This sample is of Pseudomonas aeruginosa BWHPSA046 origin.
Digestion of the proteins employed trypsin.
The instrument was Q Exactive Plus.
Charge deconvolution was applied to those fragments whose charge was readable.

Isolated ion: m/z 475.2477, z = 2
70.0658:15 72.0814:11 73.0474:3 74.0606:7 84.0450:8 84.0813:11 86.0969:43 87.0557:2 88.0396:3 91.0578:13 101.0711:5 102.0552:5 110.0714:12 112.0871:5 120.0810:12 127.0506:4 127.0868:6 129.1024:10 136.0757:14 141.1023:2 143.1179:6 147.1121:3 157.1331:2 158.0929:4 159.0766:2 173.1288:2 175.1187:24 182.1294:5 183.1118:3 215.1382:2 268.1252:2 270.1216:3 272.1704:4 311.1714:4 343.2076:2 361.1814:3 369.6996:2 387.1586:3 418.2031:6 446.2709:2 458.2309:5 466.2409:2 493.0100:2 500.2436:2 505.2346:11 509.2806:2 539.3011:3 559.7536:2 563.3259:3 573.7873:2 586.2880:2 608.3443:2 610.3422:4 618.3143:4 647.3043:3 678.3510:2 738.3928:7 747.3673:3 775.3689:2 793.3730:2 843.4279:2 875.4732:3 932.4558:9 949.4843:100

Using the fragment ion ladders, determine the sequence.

The precursor appears at m/z 475.2477 with charge 2+; its neutral mass is 948.481 Da.

Starting from water plus a proton (19.018), the y series reads from the C-terminus:
y1 175.1187: +156.1009 = R
y ion 563.3259: +388.2072 = residues left unassigned
y ion 678.3510: +115.0251 = D
y ion 793.3730: +115.0220 = D
Between the last y ion and the whole peptide (MH+): 156.12 = R

In the b series, reading runs from the N-terminus and begins at a proton (1.007):
b ion 387.1586: +386.1513 = residues left unassigned
b ion 500.2436: +113.0850 = L/I
b ion 647.3043: +147.0607 = F
b ion 775.3689: +128.0646 = Q
From the last b ion to the whole peptide (MH+, less water): 156.11 = R

Match: RDDLFQR, calculated mass 948.478 Da. Telling L from I takes more than these masses.

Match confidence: high
What each peak is: y1+ 175.12 | y4+ 563.33 | y5+ 678.35 | y6+ 793.37 | b3+ 387.16 | b4+ 500.24 | b5+ 647.30 | b6+ 775.37 | y1-NH3+ 158.09 | a6+ 747.37 | precursor-H2O++ 466.24 | Q-NH3 immonium 84.05 | L/I immonium 86.10 | D immonium 88.04 | Q immonium 101.07 | R-NH3 immonium 112.09 | F immonium 120.08